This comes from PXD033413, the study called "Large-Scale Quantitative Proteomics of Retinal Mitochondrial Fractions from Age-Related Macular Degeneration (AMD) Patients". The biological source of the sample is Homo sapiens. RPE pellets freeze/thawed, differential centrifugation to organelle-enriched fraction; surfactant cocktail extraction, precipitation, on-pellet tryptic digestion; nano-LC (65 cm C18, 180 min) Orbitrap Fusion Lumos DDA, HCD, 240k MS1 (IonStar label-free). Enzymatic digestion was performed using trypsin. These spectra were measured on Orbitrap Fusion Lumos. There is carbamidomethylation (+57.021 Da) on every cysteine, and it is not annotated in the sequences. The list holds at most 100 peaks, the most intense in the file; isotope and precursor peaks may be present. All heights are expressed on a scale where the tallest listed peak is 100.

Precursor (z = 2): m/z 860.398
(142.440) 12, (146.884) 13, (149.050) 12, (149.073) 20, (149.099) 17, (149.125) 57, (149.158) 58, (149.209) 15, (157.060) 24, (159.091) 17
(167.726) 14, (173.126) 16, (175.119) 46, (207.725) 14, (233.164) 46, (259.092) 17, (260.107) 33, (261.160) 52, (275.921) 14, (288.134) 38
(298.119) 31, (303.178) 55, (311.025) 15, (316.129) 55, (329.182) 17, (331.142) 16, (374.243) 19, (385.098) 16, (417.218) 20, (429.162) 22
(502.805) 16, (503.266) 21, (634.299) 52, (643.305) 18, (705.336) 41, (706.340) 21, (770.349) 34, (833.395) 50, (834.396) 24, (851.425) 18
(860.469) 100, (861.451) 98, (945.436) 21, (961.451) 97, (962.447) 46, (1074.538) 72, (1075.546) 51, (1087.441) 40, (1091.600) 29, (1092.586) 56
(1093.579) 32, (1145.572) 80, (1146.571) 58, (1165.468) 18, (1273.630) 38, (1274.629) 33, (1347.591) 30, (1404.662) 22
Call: EWMQALQQAMAEQR (0.99)
Modified residues: none | Elemental formula: C72H114N22O23S2 | Calculated mass: 1718.7869 Da | Intensity explained: 49% | Source protein: Arf-GAP with Rho-GAP domain, ANK repeat and PH domain-containing protein 1 (ARAP1, Q96P48) | Measured neutral mass: 1718.781 Da
Explained peaks: 159.091: immonium W | 175.119: y1 | 260.107: internal MQ | 288.134: a2 | 298.119: b2-H2O | 303.178: y2 | 316.129: b2 | 331.142: internal MQA | 429.162: b3-H2O | 634.299: y5 | 705.336: y6 | 706.340: y6 isotope | 833.395: y7 | 834.396: y7 isotope | 961.451: y8 | 962.447: y8 isotope | 1074.538: y9 | 1075.546: y9 isotope | 1145.572: y10 | 1146.571: y10 isotope | 1273.630: y11 | 1274.629: y11 isotope | 1404.662: y12